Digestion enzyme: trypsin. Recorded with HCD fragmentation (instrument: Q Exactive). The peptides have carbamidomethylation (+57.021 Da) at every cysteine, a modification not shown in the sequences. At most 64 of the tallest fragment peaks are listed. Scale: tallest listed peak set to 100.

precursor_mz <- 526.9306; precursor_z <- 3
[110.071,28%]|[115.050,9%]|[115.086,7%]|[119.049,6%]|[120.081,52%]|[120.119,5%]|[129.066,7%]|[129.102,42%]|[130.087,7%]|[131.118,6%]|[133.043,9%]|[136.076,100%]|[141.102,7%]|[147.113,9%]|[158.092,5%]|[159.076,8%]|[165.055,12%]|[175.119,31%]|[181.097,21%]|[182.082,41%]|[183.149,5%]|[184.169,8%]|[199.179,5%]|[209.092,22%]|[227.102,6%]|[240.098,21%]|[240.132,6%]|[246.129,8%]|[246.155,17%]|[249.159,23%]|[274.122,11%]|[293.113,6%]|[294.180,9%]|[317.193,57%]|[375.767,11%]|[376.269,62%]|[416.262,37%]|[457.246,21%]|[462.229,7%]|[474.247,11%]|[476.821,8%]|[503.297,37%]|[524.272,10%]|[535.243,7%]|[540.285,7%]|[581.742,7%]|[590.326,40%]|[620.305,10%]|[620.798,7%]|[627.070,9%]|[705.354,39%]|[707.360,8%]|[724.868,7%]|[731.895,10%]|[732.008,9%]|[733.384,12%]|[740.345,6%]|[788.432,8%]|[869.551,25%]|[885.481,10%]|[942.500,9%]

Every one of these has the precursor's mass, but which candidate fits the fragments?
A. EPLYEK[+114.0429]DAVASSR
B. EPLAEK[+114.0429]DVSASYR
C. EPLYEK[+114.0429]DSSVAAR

Best fit: C
Match counts for b and y ions: 6 for A, 3 for B and 10 for C.

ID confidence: 99%
Peak assignments: 136.076 Imm-Y | 317.193 y3 | 590.326 y6 | 705.354 y7 | 503.297 y5 | 416.262 y4 | 175.119 y1 | 209.092 b2-H2O | 246.155 y2 | 474.247 y8^2 | 620.305 y10^2 | 227.102 b2 | 158.092 y1-NH3